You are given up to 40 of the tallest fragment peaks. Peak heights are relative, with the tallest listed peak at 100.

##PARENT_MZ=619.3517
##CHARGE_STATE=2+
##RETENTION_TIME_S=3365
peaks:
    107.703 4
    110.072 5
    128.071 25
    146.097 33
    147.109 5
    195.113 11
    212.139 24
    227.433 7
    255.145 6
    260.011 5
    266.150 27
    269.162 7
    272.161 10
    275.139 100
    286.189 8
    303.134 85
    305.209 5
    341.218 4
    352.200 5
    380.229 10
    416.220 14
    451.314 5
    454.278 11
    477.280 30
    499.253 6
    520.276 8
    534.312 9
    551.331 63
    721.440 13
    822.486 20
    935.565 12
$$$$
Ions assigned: 275.14 a2, 303.13 b2, 305.21 intact tag, 416.22 b3, 451.31 y1, 822.49 y4, 935.57 y5
Candidate: (+42.01)-M(+15.99)LLEEIK(+304.21) - fairly confident or (+42.01)-M(+15.99)ILEEIK(+304.21) - doubtful
I/L variants: identical fragment masses.
PTMs: acetylation on the N-terminus, oxidation on M1 and an iTRAQ 8-plex tag on K7
Monoisotopic mass: 1236.6942 Da
Intensity explained: 42%
Bond coverage: 3 of 6
Precursor neutral mass: 1236.689 Da
Order not shown by the fragments: M1-L2, E4-I6

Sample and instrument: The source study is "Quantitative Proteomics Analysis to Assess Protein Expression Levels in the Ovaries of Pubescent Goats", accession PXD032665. The sample was prepared from Capra hircus. The digest was prepared with trypsin. MS used: Q Exactive HF.